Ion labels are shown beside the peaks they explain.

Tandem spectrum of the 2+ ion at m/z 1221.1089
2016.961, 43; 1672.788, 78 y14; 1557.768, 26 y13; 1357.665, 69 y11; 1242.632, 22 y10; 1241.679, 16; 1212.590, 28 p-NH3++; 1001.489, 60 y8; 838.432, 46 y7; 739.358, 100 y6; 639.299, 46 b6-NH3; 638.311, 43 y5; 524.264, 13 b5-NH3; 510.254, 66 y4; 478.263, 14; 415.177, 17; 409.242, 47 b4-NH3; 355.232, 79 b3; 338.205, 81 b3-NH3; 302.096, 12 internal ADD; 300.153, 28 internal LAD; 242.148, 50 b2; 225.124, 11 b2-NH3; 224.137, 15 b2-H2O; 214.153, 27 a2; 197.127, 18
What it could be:
1. QLLADDIDSLDLQYVTQSFEK (99%)
Modifications: none
Formula: C108H169N25O39
Calculated mass: 2440.2010 Da
Bonds covered: 11 of 20
Protein match: UDP-N-acetylglucosamine diphosphorylase (TRIADDRAFT_20208, B3RKP9)
Residues: 34-54

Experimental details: Sample source (organism): Trichoplax sp. H2. Recorded for this sample: material: whole animals. The protease here was trypsin. The measurements used Q Exactive as the mass spectrometer and HCD for fragmentation.